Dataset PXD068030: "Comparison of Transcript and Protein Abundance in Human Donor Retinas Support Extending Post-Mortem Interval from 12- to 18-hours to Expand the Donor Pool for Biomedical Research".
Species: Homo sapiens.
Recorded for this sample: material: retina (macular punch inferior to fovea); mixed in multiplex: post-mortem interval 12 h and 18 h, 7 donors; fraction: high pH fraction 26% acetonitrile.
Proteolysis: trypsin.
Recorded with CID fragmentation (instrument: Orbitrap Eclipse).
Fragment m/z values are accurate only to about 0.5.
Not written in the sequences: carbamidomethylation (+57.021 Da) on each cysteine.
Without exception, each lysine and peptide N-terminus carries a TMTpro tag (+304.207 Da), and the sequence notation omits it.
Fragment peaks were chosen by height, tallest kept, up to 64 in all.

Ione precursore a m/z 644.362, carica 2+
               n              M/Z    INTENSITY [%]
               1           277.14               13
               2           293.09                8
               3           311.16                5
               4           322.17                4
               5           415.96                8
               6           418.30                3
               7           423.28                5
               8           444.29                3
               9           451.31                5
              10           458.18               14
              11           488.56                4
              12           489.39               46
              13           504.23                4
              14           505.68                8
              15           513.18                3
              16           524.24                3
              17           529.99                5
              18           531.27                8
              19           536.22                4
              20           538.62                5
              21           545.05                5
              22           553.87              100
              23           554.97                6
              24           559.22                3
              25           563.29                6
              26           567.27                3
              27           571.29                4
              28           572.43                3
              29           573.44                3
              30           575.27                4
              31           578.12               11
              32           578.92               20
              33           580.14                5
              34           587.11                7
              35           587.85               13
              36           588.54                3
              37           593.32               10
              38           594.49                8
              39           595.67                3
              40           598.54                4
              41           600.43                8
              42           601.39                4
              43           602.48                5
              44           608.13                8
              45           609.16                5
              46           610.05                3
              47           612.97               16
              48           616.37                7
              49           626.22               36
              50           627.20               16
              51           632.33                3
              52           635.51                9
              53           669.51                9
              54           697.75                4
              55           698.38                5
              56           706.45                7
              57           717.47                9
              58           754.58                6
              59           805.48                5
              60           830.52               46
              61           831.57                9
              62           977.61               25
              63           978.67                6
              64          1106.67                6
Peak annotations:
311.16 y2
458.18 y3
571.29 y4
418.30 b1
602.48 b3
717.47 b4
830.52 b5
977.61 b6
1106.67 b7
293.09 y2-H2O
635.51 precursor-H2O++
831.57 b5 isotope
978.67 b6 isotope
Suggested sequence: IIADIFEY
Match confidence: near certain
Alternative assignments: none
Mods: only the fixed ones
Elemental formula: C56[13C]7H95N9[15N]2O17
Theoretical neutral mass: 1286.7083 Da
Intensity explained: 23%
Bonds covered: 6 of 7
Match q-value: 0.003
Source protein: Methylmalonyl-CoA mutase, mitochondrial (MMUT, P22033)
Position in protein: 241-248
Protein's organism: Homo sapiens
Neutral mass: 1286.709 Da
Peptide ends: one end was not made by the enzyme
Order taken from the database: I2-A3